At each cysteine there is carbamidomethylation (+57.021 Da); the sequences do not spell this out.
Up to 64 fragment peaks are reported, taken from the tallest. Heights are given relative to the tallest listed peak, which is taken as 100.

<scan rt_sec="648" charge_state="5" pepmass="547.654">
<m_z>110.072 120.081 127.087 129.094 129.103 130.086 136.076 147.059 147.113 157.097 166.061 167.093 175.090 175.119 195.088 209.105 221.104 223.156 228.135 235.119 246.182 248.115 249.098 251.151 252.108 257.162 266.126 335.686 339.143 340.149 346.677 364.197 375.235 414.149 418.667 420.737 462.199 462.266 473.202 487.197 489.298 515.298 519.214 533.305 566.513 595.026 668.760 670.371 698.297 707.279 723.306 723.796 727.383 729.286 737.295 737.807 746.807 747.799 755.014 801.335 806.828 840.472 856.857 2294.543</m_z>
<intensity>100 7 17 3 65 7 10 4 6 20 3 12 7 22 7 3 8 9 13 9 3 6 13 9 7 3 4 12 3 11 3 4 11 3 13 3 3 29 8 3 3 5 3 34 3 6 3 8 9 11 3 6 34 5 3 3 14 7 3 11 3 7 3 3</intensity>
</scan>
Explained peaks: 175.12 y1 +R | 375.24 y3 +TV | 462.27 y4 +S | 533.31 y5 +A | 670.37 y6 +H | 335.69 y6(2+) | 727.38 y7 +G | 364.20 y7(2+) | 840.47 y8 +I | 420.74 y8(2+) | 157.10 b2 +GV | 228.14 b3 +A | 487.20 b9(2+) | 746.81 b15(2+) | 257.16 y2-NH3 | 515.30 y5-H2O | 737.81 b15-H2O(2+) | 806.83 b16-NH3(2+) | 129.10 a2 | 167.09 int. HG-CO | 195.09 int. HG | 209.11 int. HA | 223.16 int. HI-CO | 235.12 int. HP | 251.15 int. HI | 252.11 int. NH | 266.13 int. HQ | 110.07 H immonium
Putative peptide: GVAMNPVEHPHGGGNHQHIGHASTVR + a calcium ion in place of two protons (+37.947 Da) (site open)
Conf.: uncertain
Observed mass: 2733.234 Da

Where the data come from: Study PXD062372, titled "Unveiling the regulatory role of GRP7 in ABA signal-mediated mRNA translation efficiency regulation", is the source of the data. organism=Arabidopsis thaliana. Sample conditions: material: seedlings, 3 days old; strain: Col-0; genotype: pACTIN2::FLAG-eL18y transgenic; extract: anti-FLAG immunoprecipitate; method: in-gel digest, nanoLC-MS/MS Q Exactive. Digestion: trypsin. Fragmentation was done with HCD.